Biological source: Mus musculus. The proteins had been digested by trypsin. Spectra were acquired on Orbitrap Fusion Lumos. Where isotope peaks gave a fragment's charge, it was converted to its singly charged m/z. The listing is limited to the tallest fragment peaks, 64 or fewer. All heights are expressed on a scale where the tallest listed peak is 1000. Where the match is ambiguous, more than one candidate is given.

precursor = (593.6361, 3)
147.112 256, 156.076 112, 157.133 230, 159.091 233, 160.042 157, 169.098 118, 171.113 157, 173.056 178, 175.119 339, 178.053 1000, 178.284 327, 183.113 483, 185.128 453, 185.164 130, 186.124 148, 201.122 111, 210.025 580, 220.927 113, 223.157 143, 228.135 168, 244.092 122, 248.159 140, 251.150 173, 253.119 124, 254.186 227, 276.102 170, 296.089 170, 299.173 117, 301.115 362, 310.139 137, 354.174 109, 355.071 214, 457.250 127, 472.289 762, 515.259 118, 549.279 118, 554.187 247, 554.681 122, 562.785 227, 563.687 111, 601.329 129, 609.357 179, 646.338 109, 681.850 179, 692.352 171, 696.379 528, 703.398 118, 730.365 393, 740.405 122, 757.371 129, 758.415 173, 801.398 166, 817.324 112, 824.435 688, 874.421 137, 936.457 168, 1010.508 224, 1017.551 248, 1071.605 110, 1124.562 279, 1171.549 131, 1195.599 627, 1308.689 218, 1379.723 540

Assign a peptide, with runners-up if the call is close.
GDQVALANWQSHPSLR
Conf.: 0.99
Competing matches: none found

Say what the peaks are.
y1 (175.119); y4 (472.289); y6 (696.379); y7 (824.435); y9 (1124.562); y9²⁺ (562.785); y10 (1195.599); y11 (1308.689); y12 (1379.723); b2 (173.056); b3 (301.115); y4-NH3²⁺ (228.135); y11-NH3²⁺ (646.338); y12-NH3²⁺ (681.850); int QVA (299.173); imm. W (159.091)

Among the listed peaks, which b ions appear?
b2 and b3.

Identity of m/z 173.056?
The m/z 173.056 peak is b2, meaning the first 2 residues (GD), charge 1+.

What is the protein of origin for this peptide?
Translation initiation factor eIF2B subunit delta (Eif2b4, Q61749), residues 469 to 484.